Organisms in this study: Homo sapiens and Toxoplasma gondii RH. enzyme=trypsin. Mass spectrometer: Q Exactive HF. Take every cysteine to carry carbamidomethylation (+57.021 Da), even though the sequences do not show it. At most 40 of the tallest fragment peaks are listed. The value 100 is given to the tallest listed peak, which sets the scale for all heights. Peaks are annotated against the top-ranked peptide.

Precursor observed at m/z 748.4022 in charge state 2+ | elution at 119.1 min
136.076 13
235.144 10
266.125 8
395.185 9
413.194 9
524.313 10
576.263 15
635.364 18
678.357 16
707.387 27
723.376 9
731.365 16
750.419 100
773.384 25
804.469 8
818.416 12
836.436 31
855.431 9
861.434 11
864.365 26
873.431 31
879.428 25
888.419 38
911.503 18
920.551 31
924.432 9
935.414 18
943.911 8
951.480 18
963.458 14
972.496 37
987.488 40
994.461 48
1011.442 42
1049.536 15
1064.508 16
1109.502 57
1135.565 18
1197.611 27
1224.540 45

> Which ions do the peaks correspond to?
136.076: imm. Y, 266.125: b2, 395.185: b3-H2O, 413.194: b3, 524.313: y4, 576.263: b4, 855.431: b7-H2O, 873.431: b7, 920.551: y8, 972.496: b8, 1135.565: b9

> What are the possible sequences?
HQFYPTVVYLTK
Certainty: very strong, 99%

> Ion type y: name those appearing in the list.
y4 and y8.

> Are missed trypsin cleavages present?
No, none.